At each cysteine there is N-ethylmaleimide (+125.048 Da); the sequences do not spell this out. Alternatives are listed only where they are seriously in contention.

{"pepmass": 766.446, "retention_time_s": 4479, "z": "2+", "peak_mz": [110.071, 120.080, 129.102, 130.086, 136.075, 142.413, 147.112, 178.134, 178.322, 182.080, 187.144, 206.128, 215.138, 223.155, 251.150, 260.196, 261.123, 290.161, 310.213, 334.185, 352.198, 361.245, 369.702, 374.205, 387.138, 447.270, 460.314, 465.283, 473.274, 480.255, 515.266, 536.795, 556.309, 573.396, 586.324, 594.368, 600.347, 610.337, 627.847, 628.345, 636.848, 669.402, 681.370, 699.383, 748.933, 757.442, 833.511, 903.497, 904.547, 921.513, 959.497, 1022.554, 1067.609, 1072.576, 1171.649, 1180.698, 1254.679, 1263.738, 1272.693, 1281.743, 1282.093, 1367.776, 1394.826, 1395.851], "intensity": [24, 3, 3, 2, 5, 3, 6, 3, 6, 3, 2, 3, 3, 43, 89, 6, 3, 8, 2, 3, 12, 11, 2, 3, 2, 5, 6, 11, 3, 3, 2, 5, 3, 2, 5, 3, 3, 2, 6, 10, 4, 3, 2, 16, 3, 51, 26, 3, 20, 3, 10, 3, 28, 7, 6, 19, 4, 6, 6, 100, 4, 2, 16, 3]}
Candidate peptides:
- HLTLYAPYLVTIK (99%)
Elemental formula: C75H118N16O18 | Calculated monoisotopic mass: 1530.8810 Da | Explained intensity: 90% | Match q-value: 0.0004
Fragment annotation:
147.112	y1
260.196	y2
361.245	y3
460.314	y4
573.396	y5
833.511	y7
904.547	y8
1067.609	y9
1180.698	y10
1281.743	y11
1394.826	y12
251.150	b2
352.198	b3
465.283	b4
628.345	b5
699.383	b6
959.497	b8
480.255	b8^2
1072.576	b9
536.795	b9^2
1171.649	b10
586.324	b10^2
1272.693	b11
636.848	b11^2
129.102	y1-H2O
130.086	y1-NH3
1263.738	y11-H2O
334.185	b3-H2O
447.270	b4-H2O
610.337	b5-H2O
681.370	b6-H2O
1254.679	b11-H2O
627.847	b11-H2O^2
1367.776	b12-H2O
223.155	a2
600.347	a5
757.442	precursor-H2O^2
187.144	internal-LT-CO
215.138	internal-LT
261.123	internal-PY
374.205	internal-PYL
473.274	internal-PYLV
110.071	H immonium
136.075	Y immonium

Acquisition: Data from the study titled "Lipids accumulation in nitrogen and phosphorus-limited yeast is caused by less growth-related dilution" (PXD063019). The study covers Yarrowia lipolytica and Rhodotorula toruloides. The sample: strain: IFO0880; material: cells; method: label-free data-dependent acquisition, Orbitrap Fusion Lumos. Digestion enzyme: trypsin. Dissociation method: HCD.